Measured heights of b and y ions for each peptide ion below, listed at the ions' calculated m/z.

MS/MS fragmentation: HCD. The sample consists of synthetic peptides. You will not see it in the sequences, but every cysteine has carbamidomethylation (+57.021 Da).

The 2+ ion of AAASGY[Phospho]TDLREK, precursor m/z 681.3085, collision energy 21
(143.081 12) (b_2)
(147.113 5) (y_1)
(214.119 12) (b_3)
(276.155 8) (y_2)
(301.151 12) (b_4)
(358.172 1) (b_5)
(432.257 10) (y_3)
(531.237 7) (y_8^2)
(545.341 16) (y_4)
(574.753 61) (y_9^2)
(608.256 2) (b_11^2)
(610.271 100) (y_10^2)
(645.790 21) (y_11^2)
(660.367 6) (y_5)
(702.249 1) (b_7)
(761.415 15) (y_6)
(817.276 13) (b_8)
(930.360 5) (b_9)
(1004.445 8) (y_7)
(1061.466 21) (y_8)
(1086.462 9) (b_10)
(1148.498 19) (y_9)
(1215.504 7) (b_11)
(1219.535 8) (y_10)

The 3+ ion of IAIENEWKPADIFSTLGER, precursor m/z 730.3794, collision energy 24
(175.119 5) (y_1)
(185.128 83) (b_2)
(288.161 1) (y_5^2)
(298.213 24) (b_3)
(304.162 3) (y_2)
(331.677 2) (y_6^2)
(361.183 38) (y_3)
(405.211 12) (y_7^2)
(427.255 16) (b_4)
(461.753 2) (y_8^2)
(474.267 24) (y_4)
(492.761 1) (b_8^2)
(541.298 5) (b_5)
(575.315 30) (y_5)
(576.806 4) (b_10^2)
(603.312 41) (y_11^2)
(634.320 29) (b_11^2)
(662.347 89) (y_6)
(667.359 31) (y_12^2)
(670.341 12) (b_6)
(690.862 16) (b_12^2)
(760.399 33) (y_13^2)
(764.396 7) (b_13^2)
(807.912 3) (b_14^2)
(809.415 75) (y_7)
(824.920 15) (y_14^2)
(856.420 13) (b_7)
(858.436 4) (b_15^2)
(881.942 70) (y_15^2)
(914.978 1) (b_16^2)
(922.499 11) (y_8)
(946.463 98) (y_16^2)
(984.515 8) (b_8)
(1003.005 100) (y_17^2)
(1037.526 9) (y_9)
(1038.523 64) (y_18^2)
(1108.563 3) (y_10)
(1152.605 2) (b_10)
(1205.616 38) (y_11)
(1267.632 11) (b_11)
(1333.711 3) (y_12)
(1380.716 6) (b_12)

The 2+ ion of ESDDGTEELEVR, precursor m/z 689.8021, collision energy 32
(175.119 35) (y_1)
(217.082 11) (b_2)
(274.187 60) (y_2)
(332.109 4) (b_3)
(403.230 49) (y_3)
(438.227 2) (y_7^2)
(447.136 3) (b_4)
(516.314 61) (y_4)
(645.357 80) (y_5)
(734.247 2) (b_7)
(774.399 100) (y_6)
(875.447 49) (y_7)
(932.468 91) (y_8)
(1047.495 43) (y_9)
(1162.522 39) (y_10)
(1249.554 7) (y_11)

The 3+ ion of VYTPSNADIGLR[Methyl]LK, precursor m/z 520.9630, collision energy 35
(147.113 7) (y_1)
(260.197 3) (y_2)
(263.139 42) (b_2)
(300.713 3) (y_5^2)
(357.255 14) (y_6^2)
(364.187 9) (b_3)
(430.314 9) (y_3)
(450.287 5) (y_8^2)
(507.309 11) (y_9^2)
(543.398 11) (y_4)
(550.825 25) (y_10^2)
(599.351 91) (y_11^2)
(600.419 100) (y_5)
(649.875 29) (y_12^2)
(707.888 3) (b_13^2)
(713.503 63) (y_6)
(828.530 52) (y_7)
(899.567 30) (y_8)
(1013.610 28) (y_9)
(1100.642 49) (y_10)
(1197.695 12) (y_11)

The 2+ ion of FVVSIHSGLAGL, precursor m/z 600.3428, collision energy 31
(132.102 23) (y_1)
(189.123 48) (y_2)
(247.144 87) (b_2)
(260.160 9) (y_3)
(346.213 6) (b_3)
(373.245 1) (y_4)
(414.224 2) (b_8^2)
(433.245 2) (b_4)
(517.298 3) (y_6)
(654.357 24) (y_7)
(683.388 6) (b_6)
(767.441 10) (y_8)
(770.420 3) (b_7)
(827.441 10) (b_8)
(854.473 39) (y_9)
(940.525 17) (b_9)
(953.541 100) (y_10)
(1011.562 16) (b_10)
(1052.610 6) (y_11)
(1068.584 10) (b_11)

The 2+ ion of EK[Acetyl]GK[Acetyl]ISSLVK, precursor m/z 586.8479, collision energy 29
(147.113 30) (y_1)
(246.181 23) (y_2)
(300.155 17) (b_2)
(357.177 2) (b_3)
(446.297 9) (y_4)
(513.795 3) (b_9^2)
(522.327 16) (y_9^2)
(527.282 3) (b_4)
(533.329 65) (y_5)
(646.413 57) (y_6)
(816.519 8) (y_7)
(873.540 100) (y_8)
(1043.646 2) (y_9)

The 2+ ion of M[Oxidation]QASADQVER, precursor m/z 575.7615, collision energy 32
(175.119 17) (y_1)
(276.101 36) (b_2)
(304.162 8) (y_2)
(347.138 25) (b_3)
(403.230 7) (y_3)
(434.170 1) (b_4)
(531.289 21) (y_4)
(646.315 25) (y_5)
(717.353 26) (y_6)
(804.385 89) (y_7)
(875.422 100) (y_8)
(1003.480 8) (y_9)

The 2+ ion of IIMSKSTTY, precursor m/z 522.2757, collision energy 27
(182.081 7) (y_1)
(227.175 30) (b_2)
(283.129 3) (y_2)
(409.192 1) (y_7^2)
(465.734 1) (y_8^2)
(599.304 6) (y_5)
(686.336 18) (y_6)
(817.376 100) (y_7)
(862.470 2) (b_8)
(930.460 14) (y_8)

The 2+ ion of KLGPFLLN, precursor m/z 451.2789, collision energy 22
(133.061 78) (y_1)
(242.186 6) (b_2)
(246.145 22) (y_2)
(299.208 2) (b_3)
(328.710 3) (b_6^2)
(359.229 2) (y_3)
(385.252 3) (b_7^2)
(543.329 11) (b_5)
(603.350 3) (y_5)
(656.413 60) (b_6)
(660.372 7) (y_6)
(769.497 100) (b_7)